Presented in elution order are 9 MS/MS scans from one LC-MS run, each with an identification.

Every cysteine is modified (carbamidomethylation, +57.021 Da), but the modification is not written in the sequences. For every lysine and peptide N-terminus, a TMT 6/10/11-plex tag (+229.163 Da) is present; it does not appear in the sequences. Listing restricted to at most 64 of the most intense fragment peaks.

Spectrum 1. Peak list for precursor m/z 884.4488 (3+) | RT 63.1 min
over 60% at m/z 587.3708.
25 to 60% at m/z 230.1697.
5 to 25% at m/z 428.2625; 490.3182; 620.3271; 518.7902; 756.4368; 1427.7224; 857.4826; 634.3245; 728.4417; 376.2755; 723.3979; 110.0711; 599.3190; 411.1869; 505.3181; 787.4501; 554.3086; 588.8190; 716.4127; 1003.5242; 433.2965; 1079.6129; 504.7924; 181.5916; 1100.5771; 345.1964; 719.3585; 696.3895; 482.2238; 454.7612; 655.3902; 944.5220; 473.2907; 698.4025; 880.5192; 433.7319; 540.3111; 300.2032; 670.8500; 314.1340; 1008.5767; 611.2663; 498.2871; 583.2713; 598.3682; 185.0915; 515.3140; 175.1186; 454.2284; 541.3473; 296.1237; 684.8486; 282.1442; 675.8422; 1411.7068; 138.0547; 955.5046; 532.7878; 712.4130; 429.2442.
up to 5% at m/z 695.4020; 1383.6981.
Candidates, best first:
1. VTHETSAHEGQTEAPNIDEK (90%)
Theoretical neutral mass: 2650.3240 Da
Explained intensity: 15%
Fragment assignments: whole tag at 230.1697 | y1+ at 376.2755 | Imm-H at 110.0711 | y2+ at 505.3181 | b4+ at 696.3895 | y6+ at 944.5220 | b6-H2O++ at 433.7319 | b7+ at 955.5046
Further peaks fit a co-eluting peptide: ERPQPAQACTSPPSEAEPGGK/3 at m/z 884.79, with y2+ at 433.2965 | y3+ at 490.3182 | b2+ at 515.3140 | y4+ at 587.3708 | y5+ at 716.4127 | y6+ at 787.4501 | y8+ at 1003.5242 | y9+ at 1100.5771

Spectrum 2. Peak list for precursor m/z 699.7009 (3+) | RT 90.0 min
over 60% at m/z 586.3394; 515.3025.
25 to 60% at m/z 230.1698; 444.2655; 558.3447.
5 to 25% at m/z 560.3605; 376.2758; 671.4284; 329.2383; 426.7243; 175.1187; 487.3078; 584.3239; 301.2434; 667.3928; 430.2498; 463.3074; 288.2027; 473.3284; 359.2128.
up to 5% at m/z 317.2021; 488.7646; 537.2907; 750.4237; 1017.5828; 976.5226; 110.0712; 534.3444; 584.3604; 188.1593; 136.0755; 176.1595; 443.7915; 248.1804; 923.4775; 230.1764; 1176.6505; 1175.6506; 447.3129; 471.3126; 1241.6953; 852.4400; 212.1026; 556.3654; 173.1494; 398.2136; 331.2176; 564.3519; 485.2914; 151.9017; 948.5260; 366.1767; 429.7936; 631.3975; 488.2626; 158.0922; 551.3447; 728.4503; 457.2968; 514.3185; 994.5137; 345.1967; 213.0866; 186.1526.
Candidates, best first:
1. EAPGPNGAAEEDGIPSK (90%)
Theoretical neutral mass: 2096.0792 Da
Explained intensity: 22%
Fragment assignments: whole tag at 230.1698 | y3+ at 560.3605 | y1+ at 376.2758 | b4+ at 584.3239 | b2+ at 430.2498 | y2+ at 463.3074 | b1+ at 359.2128 | b8+ at 923.4775 | b7+ at 852.4400 | a1+ at 331.2176 | b9+ at 994.5137

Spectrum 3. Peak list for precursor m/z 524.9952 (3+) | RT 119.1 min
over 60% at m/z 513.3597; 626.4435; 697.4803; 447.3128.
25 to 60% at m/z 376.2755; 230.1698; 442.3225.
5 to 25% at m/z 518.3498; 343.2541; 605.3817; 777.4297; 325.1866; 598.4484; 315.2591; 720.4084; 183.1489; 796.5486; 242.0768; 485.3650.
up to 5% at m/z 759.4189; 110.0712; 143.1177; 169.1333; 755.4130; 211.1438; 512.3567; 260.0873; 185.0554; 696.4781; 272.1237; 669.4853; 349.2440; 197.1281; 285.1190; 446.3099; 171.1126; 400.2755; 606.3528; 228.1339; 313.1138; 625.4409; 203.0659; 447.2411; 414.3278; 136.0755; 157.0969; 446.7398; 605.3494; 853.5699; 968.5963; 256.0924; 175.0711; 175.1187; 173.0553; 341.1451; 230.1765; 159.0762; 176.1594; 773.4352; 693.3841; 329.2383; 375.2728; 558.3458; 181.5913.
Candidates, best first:
1. IVAIAVGDSAAK (99%)
Theoretical neutral mass: 1571.9652 Da
Explained intensity: 86%
Fragment assignments: b3+ at 513.3597 | b4+ at 626.4435 | b5+ at 697.4803 | y2+ at 447.3128 | y1+ at 376.2755 | whole tag at 230.1698 | b2+ at 442.3225 | y3+ at 518.3498 | b1+ at 343.2541 | y4+ at 605.3817 | y6+ at 777.4297 | a4+ at 598.4484 | a1+ at 315.2591 | y5+ at 720.4084 | b6+ at 796.5486 | internal GDS-H2O at 242.0768 | a3+ at 485.3650 | y6-H2O+ at 759.4189 | internal VA-CO at 143.1177 | internal GDS at 260.0873 | internal DS-H2O at 185.0554 | internal VGD at 272.1237 | a5+ at 669.4853 | internal VA at 171.1126 | internal AVG at 228.1339 | internal DS at 203.0659 | a2+ at 414.3278 | internal VG at 157.0969 | b7+ at 853.5699 | b8+ at 968.5963 | internal DS-CO at 175.0711 | internal GD at 173.0553 | internal SA at 159.0762

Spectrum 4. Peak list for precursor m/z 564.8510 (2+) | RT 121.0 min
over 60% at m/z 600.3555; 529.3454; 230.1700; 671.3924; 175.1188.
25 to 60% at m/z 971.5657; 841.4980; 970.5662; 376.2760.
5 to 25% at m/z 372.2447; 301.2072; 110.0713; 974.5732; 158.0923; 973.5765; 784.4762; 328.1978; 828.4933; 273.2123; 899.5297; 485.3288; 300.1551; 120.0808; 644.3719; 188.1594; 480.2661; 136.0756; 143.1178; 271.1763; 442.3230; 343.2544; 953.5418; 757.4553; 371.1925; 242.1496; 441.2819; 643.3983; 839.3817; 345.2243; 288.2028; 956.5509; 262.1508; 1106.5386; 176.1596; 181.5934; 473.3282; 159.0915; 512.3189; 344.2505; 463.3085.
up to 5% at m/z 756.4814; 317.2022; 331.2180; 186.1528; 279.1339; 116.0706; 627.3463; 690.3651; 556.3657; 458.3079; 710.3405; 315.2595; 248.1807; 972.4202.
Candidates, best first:
1. AALDALGLR (99%)
Theoretical neutral mass: 1127.6865 Da
Explained intensity: 66%
Fragment assignments: b4+ at 600.3555 | y5+ at 529.3454 | whole tag at 230.1700 | b5+ at 671.3924 | y1+ at 175.1188 | b7+ at 841.4980 | b2+ at 372.2447 | b1+ at 301.2072 | y1-NH3+ at 158.0923 | b6+ at 784.4762 | y3-NH3+ at 328.1978 | y8+ at 828.4933 | a1+ at 273.2123 | b3+ at 485.3288 | internal ALD at 300.1551 | y6+ at 644.3719 | y2-NH3+ at 271.1763 | y7+ at 757.4553 | internal ALDA at 371.1925 | internal ALG at 242.1496 | y4-NH3+ at 441.2819 | a5+ at 643.3983 | y3+ at 345.2243 | y2+ at 288.2028 | y5-NH3+ at 512.3189 | a2+ at 344.2505 | a6+ at 756.4814 | y6-NH3+ at 627.3463 | y4+ at 458.3079

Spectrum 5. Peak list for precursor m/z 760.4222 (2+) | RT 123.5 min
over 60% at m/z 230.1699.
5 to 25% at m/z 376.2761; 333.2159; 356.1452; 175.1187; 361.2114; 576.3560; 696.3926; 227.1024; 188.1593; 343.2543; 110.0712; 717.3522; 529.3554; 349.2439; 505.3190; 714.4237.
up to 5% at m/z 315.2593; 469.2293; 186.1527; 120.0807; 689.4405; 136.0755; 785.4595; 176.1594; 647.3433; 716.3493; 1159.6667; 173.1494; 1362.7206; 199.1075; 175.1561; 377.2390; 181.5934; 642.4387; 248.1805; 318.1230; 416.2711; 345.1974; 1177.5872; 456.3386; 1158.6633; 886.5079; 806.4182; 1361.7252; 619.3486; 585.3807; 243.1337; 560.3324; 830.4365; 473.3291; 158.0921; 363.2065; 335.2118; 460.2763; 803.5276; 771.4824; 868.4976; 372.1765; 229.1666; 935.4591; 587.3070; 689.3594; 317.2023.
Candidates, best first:
1. LLEEATISVCR (90%)
Theoretical neutral mass: 1518.8279 Da
Explained intensity: 40%
Protein: Dymeclin (DYM, A0A8D1JS42)
Organism: Sus scrofa
Fragment assignments: whole tag at 230.1699 | y1+ at 175.1187 | b1+ at 343.2543 | b4+ at 714.4237 | a1+ at 315.2593 | b5+ at 785.4595 | y2-NH3+ at 318.1230 | y10+ at 1177.5872 | b2+ at 456.3386 | b6+ at 886.5079 | y7+ at 806.4182 | b3+ at 585.3807 | y1-NH3+ at 158.0921 | b6-H2O+ at 868.4976 | y8+ at 935.4591
Further peaks fit a co-eluting peptide: MPEEILAEK/2 at m/z 759.44, with y1+ at 376.2761 | y2+ at 505.3190 | y3+ at 576.3560 | b3+ at 587.3070 | y4+ at 689.4405 | b4+ at 716.3493

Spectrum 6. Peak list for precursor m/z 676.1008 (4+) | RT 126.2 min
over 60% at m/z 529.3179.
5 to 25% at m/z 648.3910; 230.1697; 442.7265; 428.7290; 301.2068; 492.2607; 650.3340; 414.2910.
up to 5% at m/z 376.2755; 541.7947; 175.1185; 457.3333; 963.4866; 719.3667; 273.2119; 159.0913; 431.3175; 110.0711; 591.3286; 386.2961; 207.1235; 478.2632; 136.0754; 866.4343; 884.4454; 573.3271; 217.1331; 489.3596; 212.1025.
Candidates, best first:
1. EYQPHVVVSTTGPNPFNTLTDR (90%)
Theoretical neutral mass: 2700.3710 Da
Explained intensity: 25%
Fragment assignments: whole tag at 230.1697 | b5++ at 442.7265 | b6++ at 492.2607 | b3+ at 650.3340 | b7++ at 541.7947 | y1+ at 175.1185 | y8+ at 963.4866 | y6+ at 719.3667 | Imm-H at 110.0711 | b8++ at 591.3286 | Imm-Y at 136.0754 | y7+ at 866.4343 | b5+ at 884.4454

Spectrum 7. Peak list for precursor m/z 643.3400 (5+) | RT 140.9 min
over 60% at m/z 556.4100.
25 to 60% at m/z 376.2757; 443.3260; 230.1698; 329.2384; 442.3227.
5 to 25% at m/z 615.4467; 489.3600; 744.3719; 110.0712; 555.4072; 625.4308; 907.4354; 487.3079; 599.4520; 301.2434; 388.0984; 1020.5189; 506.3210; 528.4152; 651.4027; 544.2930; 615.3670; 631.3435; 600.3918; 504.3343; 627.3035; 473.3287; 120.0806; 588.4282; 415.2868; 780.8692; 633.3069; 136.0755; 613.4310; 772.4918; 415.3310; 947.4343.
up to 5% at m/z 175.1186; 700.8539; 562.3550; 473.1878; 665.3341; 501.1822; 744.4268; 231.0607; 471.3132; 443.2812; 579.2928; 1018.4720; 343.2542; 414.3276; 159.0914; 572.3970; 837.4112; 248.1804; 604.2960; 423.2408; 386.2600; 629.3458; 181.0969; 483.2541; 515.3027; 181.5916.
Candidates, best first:
1. NVADDYIHTAACLHSLASEEPTVIK (98%)
Theoretical neutral mass: 3211.6589 Da
Explained intensity: 31%
Fragment assignments: y1+ at 376.2757 | whole tag at 230.1698 | y2+ at 489.3600 | b5+ at 744.3719 | Imm-H at 110.0712 | b6+ at 907.4354 | b7+ at 1020.5189 | y3+ at 588.4282 | a2+ at 415.2868 | b12++ at 780.8692 | b15+++ at 633.3069 | Imm-Y at 136.0755 | b11++ at 700.8539 | b10++ at 665.3341 | b2+ at 443.2812 | b8++ at 579.2928 | b13++ at 837.4112 | b14+++ at 604.2960 | b4+ at 629.3458

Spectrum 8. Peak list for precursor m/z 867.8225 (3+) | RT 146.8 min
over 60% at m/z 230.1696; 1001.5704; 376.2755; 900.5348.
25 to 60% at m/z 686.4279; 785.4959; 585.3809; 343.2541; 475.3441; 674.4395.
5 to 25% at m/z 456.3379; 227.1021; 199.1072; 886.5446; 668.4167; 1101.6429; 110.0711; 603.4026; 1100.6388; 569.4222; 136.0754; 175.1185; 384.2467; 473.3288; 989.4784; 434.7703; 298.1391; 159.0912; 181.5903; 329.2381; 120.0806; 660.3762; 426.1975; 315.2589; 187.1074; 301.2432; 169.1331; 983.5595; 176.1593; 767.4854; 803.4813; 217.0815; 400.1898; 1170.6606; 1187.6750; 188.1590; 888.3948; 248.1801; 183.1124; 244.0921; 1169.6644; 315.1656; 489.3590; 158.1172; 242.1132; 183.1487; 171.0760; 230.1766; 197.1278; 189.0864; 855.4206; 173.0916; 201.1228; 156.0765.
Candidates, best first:
1. LLETVTDVSTADGAVPEAQVK (99%)
Theoretical neutral mass: 2600.4315 Da
Explained intensity: 76%
Fragment assignments: whole tag at 230.1696 | b7+ at 1001.5704 | y1+ at 376.2755 | y6+ at 900.5348 | b4+ at 686.4279 | b5+ at 785.4959 | b3+ at 585.3809 | b1+ at 343.2541 | y2+ at 475.3441 | y4+ at 674.4395 | b2+ at 456.3379 | internal PE at 227.1021 | internal PE-CO at 199.1072 | b6+ at 886.5446 | b4-H2O+ at 668.4167 | b8+ isotope at 1101.6429 | y3+ at 603.4026 | b8+ at 1100.6388 | internal PEA at 298.1391 | internal PEAQ at 426.1975 | a1+ at 315.2589 | internal VS at 187.1074 | internal VP-CO at 169.1331 | b7-H2O+ at 983.5595 | b5-H2O+ at 767.4854 | y5+ at 803.4813 | internal TD at 217.0815 | b9-H2O+ isotope at 1170.6606 | b9+ at 1187.6750 | internal TV-H2O at 183.1124 | internal ADG at 244.0921 | b9-H2O+ at 1169.6644 | internal ST-H2O at 171.0760 | internal VP at 197.1278 | internal ST at 189.0864 | internal TA at 173.0916 | internal TV at 201.1228

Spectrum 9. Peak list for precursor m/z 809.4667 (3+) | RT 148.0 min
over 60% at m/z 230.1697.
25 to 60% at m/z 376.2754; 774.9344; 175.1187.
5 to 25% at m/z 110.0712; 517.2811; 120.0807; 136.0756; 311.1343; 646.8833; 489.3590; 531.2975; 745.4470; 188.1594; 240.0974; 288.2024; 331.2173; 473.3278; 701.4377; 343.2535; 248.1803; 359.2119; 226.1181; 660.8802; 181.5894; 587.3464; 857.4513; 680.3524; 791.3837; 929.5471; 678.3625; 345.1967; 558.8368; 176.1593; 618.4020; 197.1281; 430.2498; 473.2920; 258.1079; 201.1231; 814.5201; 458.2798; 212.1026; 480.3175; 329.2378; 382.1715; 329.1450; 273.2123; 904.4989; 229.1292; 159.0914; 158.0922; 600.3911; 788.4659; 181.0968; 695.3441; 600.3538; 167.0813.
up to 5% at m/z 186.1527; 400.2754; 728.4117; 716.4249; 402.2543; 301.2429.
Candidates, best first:
1. TADKIEGFLDIM(+15.99)EIK (99%)
Theoretical neutral mass: 2425.3747 Da
Explained intensity: 44%
Fragment assignments: whole tag at 230.1697 | y1+ at 376.2754 | b10++ at 774.9344 | b3+ at 517.2811 | Imm-F at 120.0807 | y2+ at 489.3590 | b1+ at 331.2173 | y4-CH4SO+ at 701.4377 | b8++ at 660.8802 | b7++ at 587.3464 | y6-CH4SO+ at 929.5471 | b6++ at 558.8368 | y3+ at 618.4020 | y5-CH4SO+ at 814.5201 | y3-H2O+ at 600.3911 | b2+ at 402.2543

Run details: Organism of origin: Sus scrofa domesticus. Lung proteins extracted by boiling in SDS/NP-40 lysis buffer, BCA and in-gel quantitation, TMT 11-plex labelling, peptide fractionation, Orbitrap LC-MS with MS2, SPS-MS3 or RTS-MS3 acquisition. Conditions of this sample: material: lung tissue; tmt mix: control and hydrogen sulfide inhalation lung samples; fraction: fraction 4. Peptides were produced with trypsin as the protease. For these measurements the instrument was Orbitrap Fusion Lumos and fragmentation was done by HCD.